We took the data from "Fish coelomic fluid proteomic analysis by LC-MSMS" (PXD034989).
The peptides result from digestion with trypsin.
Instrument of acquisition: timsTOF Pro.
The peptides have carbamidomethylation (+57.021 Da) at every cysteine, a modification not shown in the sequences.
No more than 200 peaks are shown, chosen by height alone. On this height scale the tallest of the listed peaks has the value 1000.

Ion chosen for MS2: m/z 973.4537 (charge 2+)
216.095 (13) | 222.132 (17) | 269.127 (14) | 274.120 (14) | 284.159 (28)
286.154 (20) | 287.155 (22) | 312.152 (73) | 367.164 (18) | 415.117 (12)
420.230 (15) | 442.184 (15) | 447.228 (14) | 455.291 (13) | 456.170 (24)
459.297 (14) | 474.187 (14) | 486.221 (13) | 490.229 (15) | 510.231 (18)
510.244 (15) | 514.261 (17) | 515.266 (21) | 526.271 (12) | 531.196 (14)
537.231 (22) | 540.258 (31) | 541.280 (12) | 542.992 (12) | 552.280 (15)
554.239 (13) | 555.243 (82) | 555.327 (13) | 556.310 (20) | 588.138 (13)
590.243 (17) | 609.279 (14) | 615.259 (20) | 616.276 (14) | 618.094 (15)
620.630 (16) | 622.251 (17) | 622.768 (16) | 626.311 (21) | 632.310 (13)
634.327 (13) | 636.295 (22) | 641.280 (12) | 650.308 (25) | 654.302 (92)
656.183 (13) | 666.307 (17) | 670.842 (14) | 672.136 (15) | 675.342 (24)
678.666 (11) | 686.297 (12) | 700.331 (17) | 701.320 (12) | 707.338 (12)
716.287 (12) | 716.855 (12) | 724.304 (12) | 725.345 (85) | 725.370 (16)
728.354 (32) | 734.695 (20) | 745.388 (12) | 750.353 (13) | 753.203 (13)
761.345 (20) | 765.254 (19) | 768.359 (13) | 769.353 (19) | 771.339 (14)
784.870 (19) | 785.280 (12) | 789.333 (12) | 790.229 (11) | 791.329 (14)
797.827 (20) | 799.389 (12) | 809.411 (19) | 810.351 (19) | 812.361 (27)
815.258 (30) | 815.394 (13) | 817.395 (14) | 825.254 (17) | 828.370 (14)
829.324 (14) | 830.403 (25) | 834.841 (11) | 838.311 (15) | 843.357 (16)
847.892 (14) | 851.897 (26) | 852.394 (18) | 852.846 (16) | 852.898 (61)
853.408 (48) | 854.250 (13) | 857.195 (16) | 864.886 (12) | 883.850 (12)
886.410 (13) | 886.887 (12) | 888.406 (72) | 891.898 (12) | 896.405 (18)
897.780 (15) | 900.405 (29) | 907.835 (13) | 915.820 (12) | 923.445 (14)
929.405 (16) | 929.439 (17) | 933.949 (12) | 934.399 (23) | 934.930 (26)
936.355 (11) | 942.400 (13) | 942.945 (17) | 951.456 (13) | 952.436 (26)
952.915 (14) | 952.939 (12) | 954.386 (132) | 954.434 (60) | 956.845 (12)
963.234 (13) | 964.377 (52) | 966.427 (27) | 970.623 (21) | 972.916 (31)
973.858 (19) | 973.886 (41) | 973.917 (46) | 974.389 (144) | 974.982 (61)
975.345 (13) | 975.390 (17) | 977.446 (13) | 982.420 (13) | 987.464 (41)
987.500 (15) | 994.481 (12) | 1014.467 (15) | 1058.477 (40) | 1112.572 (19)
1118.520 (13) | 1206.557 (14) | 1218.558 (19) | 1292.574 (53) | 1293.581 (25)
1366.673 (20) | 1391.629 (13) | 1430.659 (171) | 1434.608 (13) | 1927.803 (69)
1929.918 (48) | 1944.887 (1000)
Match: ENPDVVSSMVYGQTYEK [very likely, 90%]
Modified residues: none; Chemical formula: C84H128N20O31S; Monoisotopic mass: 1944.8775 Da; Explained intensity: 17%; Neutral mass: 1944.893 Da; Order taken from the database: E1-N2, P3-D4, G12-Q13, T14-K17
Annotation: y4 at 540.258 | y6 at 725.345 | y7 at 888.406 | y8 at 987.464 | y9 at 1118.520 | y11 at 1292.574 | y12 at 1391.629 | y15 2+ at 851.897 | b4 at 456.170 | b5 at 555.243 | b6 at 654.302 | b8 at 828.370 | b10 at 1058.477 | y5-H2O at 650.308 | y6-H2O at 707.338 | y16-NH3 2+ at 900.405 | b5-H2O at 537.231 | b6-H2O at 636.295 | b7-NH3 at 724.304 | b8-H2O at 810.351 | a2 at 216.095 | a6 at 626.311 | y15 2+ isotope at 852.394 | y11 isotope at 1293.581
Looks chimeric with: VWLDPNETNEIANANSR (2+, m/z 971.96): b2 at 286.154 | y4 at 447.228 | b4 at 514.261 | y6 at 632.310 | y7 at 745.388 | y11 at 1218.558